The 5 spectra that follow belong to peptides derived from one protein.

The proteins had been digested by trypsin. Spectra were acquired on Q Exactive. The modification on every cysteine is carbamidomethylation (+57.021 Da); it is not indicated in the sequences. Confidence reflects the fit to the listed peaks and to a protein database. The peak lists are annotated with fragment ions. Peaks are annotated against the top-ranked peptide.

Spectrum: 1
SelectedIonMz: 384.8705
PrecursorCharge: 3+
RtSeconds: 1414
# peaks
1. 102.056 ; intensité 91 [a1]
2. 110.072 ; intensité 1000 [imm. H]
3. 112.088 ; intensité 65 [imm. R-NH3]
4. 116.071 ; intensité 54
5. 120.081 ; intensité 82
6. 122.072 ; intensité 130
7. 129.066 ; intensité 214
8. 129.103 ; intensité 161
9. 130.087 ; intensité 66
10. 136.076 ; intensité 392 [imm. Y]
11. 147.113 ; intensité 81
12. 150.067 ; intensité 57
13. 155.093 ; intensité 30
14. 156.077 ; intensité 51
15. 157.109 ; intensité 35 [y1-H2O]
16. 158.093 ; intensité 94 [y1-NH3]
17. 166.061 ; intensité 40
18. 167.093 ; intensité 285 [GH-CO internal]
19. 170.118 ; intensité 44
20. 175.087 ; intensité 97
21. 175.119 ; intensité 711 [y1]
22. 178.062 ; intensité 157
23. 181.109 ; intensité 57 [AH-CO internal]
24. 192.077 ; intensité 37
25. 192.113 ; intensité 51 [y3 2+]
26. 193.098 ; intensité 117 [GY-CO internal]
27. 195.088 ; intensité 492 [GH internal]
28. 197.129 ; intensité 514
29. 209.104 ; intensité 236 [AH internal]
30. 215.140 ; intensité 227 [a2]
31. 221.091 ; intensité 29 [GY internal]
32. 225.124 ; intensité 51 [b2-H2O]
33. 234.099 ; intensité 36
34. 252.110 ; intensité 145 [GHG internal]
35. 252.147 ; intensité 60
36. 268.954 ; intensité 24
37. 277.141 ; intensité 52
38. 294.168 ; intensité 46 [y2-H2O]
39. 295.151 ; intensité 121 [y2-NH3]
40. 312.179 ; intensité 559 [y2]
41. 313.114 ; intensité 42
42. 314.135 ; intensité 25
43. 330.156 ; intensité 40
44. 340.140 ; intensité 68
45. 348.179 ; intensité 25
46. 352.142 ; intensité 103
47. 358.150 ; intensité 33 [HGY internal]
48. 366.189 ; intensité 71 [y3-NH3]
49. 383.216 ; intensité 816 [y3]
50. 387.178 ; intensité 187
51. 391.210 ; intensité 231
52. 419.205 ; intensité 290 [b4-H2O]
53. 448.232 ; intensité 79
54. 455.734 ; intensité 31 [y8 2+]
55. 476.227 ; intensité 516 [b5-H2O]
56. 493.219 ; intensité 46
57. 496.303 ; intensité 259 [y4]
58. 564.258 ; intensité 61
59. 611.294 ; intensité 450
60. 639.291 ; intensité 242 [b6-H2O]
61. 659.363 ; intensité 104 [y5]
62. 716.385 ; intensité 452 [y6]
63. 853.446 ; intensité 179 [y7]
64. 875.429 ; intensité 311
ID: EIGHGYLAHR, probability 99%

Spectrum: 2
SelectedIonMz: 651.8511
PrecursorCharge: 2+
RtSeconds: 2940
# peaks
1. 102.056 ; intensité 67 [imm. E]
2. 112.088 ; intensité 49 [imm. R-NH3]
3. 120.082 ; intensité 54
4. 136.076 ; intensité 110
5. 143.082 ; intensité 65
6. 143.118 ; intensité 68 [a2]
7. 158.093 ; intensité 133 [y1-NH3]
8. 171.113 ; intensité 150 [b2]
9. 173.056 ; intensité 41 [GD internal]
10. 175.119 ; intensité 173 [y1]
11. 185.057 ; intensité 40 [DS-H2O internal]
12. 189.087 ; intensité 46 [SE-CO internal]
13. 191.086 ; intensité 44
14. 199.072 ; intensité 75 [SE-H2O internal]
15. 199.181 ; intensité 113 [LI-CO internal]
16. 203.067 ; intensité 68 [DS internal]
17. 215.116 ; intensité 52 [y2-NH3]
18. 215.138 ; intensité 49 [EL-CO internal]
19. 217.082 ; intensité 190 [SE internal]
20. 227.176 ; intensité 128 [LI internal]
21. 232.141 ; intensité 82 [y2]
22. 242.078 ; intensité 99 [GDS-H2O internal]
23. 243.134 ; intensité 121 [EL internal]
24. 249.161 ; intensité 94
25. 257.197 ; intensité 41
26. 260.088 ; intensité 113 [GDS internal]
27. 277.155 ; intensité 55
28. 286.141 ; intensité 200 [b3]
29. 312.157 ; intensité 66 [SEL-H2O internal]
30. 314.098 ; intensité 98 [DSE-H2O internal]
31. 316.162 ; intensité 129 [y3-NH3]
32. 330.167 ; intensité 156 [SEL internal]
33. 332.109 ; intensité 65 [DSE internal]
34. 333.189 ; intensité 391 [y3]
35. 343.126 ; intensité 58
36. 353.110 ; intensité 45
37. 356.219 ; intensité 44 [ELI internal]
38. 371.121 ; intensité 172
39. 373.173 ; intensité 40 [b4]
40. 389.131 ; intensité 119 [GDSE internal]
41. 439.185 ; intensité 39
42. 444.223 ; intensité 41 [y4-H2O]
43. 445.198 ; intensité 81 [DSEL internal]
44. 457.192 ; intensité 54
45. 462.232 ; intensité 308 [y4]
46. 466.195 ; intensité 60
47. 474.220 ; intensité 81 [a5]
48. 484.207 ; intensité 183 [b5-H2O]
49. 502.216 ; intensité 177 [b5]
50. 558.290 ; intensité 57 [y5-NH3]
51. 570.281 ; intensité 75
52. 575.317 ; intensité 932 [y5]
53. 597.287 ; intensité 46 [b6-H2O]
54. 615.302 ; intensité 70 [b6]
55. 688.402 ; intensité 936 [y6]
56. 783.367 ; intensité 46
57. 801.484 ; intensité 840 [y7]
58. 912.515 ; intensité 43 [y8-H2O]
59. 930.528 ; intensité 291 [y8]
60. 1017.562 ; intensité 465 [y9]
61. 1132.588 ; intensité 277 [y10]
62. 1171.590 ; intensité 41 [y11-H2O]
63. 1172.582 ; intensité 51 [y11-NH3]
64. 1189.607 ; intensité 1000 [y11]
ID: IGDSELILETGR, probability 99%

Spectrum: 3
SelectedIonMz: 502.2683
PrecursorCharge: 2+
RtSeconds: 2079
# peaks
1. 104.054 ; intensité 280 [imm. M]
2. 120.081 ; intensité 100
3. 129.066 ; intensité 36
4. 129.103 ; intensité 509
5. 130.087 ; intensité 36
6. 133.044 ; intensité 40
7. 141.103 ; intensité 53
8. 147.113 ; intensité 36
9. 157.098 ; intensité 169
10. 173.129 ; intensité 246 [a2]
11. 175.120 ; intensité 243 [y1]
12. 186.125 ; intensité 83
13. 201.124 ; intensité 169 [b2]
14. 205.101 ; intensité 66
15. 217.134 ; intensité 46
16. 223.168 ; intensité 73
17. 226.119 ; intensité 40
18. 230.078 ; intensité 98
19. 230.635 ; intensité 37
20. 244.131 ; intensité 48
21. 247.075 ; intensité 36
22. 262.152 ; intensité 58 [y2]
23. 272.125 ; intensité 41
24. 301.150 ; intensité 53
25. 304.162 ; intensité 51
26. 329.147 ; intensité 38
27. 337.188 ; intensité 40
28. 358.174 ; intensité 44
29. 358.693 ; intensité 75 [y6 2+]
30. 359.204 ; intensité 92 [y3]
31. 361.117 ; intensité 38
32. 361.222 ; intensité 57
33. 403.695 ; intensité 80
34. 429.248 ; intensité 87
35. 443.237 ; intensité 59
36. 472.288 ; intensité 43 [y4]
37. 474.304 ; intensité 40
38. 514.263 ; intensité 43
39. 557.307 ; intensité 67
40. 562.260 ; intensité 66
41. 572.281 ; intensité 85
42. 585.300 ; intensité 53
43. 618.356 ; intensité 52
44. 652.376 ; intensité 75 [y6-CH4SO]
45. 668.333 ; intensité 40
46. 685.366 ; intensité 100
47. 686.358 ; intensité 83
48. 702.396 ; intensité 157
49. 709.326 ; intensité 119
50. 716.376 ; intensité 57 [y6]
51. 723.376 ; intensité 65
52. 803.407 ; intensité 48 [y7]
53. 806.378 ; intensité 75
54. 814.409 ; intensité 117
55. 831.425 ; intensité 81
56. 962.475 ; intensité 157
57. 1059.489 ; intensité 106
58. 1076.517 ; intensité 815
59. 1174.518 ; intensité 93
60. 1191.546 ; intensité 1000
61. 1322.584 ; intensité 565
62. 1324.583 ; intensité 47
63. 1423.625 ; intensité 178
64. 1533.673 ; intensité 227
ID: SLSPM[+15.9949]IPSR, probability 99%
Likely also present: GKDGVGATMDNMELERER [z=4] - b2 186.125, b3 301.150, y2 304.162, b4 358.174, b6 514.263, b7 585.300, y5 702.396, y7 962.475, y8 1076.517, y9 1191.546, y10 1322.584, y11 1423.625

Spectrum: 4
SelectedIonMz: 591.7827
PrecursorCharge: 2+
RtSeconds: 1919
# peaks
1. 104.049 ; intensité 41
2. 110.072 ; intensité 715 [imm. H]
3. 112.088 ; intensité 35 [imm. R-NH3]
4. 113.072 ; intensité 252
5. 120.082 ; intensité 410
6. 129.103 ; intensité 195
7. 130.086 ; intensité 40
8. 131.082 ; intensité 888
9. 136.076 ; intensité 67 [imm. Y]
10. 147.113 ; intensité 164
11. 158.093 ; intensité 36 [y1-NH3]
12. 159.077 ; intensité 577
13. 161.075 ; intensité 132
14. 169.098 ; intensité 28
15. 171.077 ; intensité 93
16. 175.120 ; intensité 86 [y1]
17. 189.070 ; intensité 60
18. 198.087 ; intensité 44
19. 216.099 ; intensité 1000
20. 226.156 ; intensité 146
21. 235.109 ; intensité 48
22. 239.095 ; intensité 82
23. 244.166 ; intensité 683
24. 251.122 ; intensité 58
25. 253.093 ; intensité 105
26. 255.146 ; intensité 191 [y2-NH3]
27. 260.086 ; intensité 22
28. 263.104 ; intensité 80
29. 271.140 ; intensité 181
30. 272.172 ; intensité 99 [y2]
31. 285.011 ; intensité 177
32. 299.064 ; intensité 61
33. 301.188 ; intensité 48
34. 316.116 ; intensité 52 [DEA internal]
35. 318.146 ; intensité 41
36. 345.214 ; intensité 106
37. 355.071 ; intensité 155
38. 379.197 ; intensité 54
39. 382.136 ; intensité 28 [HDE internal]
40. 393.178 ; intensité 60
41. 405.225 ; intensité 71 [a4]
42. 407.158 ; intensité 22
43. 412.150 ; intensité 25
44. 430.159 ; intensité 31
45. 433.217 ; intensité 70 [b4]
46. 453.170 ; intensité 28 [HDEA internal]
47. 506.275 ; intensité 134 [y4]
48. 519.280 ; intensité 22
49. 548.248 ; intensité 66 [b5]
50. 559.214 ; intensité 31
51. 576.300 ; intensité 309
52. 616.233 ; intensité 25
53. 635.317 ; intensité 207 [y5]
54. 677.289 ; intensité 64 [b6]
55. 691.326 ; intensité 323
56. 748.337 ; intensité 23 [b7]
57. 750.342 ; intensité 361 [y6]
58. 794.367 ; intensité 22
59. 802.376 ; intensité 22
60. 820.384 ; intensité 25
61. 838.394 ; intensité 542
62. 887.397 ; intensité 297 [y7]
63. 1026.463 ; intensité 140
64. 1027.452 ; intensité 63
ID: [-17.0265]-QAIHDEAYPR, probability 99%
Likely also present: SAGMFDGSSTPK [z=2] - y1 147.113, b2 159.077, b3 216.099, y2 244.166, y3 345.214, y5 519.280, y6 576.300, y7 691.326, y8 838.394, y10 1026.463

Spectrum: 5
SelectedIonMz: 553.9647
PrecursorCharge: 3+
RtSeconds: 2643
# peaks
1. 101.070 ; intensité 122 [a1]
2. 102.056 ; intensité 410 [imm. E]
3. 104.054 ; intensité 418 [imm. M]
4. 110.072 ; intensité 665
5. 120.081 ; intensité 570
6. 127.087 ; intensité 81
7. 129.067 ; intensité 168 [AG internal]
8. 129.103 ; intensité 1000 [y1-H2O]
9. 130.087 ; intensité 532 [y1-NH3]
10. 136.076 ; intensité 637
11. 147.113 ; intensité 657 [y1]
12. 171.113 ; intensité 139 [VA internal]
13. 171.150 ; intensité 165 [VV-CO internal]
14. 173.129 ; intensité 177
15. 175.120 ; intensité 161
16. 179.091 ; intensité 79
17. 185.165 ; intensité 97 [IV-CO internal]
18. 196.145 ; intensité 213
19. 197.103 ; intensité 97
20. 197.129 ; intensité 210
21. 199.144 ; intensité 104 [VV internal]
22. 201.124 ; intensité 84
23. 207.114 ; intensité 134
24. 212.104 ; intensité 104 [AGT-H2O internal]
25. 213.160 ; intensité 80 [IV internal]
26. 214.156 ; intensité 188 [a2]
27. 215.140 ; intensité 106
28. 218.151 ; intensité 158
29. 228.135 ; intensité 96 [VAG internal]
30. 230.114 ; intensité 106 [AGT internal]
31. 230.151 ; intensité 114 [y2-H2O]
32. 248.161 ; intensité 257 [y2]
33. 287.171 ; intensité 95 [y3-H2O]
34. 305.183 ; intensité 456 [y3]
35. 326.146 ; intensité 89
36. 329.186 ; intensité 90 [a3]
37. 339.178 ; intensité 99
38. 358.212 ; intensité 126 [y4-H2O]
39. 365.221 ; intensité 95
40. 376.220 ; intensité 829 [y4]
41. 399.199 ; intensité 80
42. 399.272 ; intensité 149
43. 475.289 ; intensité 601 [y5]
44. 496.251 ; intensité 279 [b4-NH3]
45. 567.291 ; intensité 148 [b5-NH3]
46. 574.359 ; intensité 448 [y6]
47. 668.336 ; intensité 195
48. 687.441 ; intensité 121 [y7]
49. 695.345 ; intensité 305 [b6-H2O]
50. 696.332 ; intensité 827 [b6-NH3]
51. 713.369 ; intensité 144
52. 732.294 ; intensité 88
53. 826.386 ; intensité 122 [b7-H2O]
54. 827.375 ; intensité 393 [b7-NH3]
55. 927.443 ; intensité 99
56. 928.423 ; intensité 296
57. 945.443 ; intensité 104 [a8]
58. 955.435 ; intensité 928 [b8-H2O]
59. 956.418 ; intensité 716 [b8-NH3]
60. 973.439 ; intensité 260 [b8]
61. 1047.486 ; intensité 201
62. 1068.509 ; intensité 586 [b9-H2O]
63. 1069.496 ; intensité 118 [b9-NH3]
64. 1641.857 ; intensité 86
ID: QIDRAEMEIVVAGTK, probability 99%

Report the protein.
Polyribonucleotide nucleotidyltransferase (pnp, A0A0B7H0R7, Treponema phagedenis).

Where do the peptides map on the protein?
IGDSELILETGR (9-20), QIDRAEMEIVVAGTK (167-181), QAIHDEAYPR (242-251), EIGHGYLAHR (398-407), SLSPMIPSR (408-416).

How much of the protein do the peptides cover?
Together they cover 56 out of 700 residues (8%).